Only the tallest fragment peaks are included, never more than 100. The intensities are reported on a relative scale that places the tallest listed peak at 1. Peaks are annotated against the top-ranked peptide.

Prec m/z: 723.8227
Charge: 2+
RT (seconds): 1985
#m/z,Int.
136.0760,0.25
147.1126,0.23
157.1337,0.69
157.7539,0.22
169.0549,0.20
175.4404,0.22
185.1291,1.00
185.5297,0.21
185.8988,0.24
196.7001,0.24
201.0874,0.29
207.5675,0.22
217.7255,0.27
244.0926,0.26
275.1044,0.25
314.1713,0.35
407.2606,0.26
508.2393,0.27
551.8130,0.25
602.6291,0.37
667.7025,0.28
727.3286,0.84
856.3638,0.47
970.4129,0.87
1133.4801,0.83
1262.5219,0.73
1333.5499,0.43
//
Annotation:
- Y immonium, 136.08
- y1, 147.11
- a2, 157.13
- b2, 185.13
- int AE, 201.09
- int NE, 244.09
- b3, 314.17
- y4-H2O, 508.24
- y6, 727.33
- y7, 856.36
- y8, 970.41
- y9, 1133.48
- y10, 1262.52
- y11, 1333.55
Putative IDs:
- IAEYNESNESYK - near certain
Elemental formula: C62H91N15O25
Mass error: -0.1 ppm
Backbone bonds with an ion: 7 of 11
Protein's organism: Plasmodium berghei
Order taken from the database: S7-Y11

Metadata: The sample material stems from Plasmodium berghei ANKA. The study examines how the cGMP-dependent protein kinase PKG controls calcium signals in malaria parasites through its partner protein ICM1. Phosphoproteomic analysis in Plasmodium berghei gametocytes maps a densely phosphorylated ICM1 region whose phosphorylation depends on PKG activity. Proteins separated by SDS-PAGE, 180-220 kDa band excised, in-gel trypsin digestion, TiO2 then Fe-NTA phosphopeptide enrichment; nanoLC C18 90 min gradient, Orbitrap Fusion Lumos DDA with HCD. Sample details: strain: ANKA. The proteins were cleaved with trypsin. Mass spectrometer used: Orbitrap Fusion Lumos.